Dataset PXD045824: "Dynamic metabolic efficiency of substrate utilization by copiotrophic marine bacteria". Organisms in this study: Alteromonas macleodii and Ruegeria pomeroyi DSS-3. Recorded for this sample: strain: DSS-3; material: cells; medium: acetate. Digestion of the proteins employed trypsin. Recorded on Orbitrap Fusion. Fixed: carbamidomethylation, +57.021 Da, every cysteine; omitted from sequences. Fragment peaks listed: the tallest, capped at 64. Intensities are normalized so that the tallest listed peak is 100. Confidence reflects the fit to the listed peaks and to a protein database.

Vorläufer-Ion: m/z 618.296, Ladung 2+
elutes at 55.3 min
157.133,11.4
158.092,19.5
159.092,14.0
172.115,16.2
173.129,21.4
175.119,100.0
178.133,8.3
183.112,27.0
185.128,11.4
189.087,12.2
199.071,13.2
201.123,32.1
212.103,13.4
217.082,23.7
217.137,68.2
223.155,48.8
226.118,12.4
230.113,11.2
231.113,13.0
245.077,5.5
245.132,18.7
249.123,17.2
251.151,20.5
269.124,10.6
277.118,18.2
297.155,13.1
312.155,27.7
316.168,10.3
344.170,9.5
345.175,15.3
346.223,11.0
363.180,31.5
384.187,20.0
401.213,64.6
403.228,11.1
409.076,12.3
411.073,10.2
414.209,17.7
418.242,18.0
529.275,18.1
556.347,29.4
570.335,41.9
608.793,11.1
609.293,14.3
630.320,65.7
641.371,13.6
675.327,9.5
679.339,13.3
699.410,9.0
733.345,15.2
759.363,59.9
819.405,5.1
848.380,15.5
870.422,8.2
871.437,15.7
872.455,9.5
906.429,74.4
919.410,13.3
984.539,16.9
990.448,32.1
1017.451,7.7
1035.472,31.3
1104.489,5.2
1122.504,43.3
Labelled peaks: y1 (175.119) | y3 (401.213) | y4 (529.275) | y5 (630.320) | y6 (759.363) | y7 (906.429) | y8 (1035.472) | y9 (1122.504) | b2 (201.123) | y1-NH3 (158.092) | y3-NH3 (384.187) | y9-H2O (1104.489) | b2-H2O (183.112) | b3-H2O (312.155) | a2 (173.129) | precursor-H2O^2 (609.293) | int(SE-CO) (189.087) | int(SE-H2O) (199.071) | int(TQ-H2O) (212.103) | int(SE) (217.082) | int(QP) (226.118) | int(TQ) (230.113) | int(EF-CO) (249.123) | int(EF) (277.118)
ID: LSEFETQPER
Conf.: 0.99
Could also be: nothing close
Modified residues: none
Share of listed intensity explained: 53%
Backbone bonds with an ion: 8 of 9
Source protein: GTP pyrophosphokinase rsh (SPO3203, Q5LNK1)
Organism: Ruegeria pomeroyi
Measured neutral mass: 1234.577 Da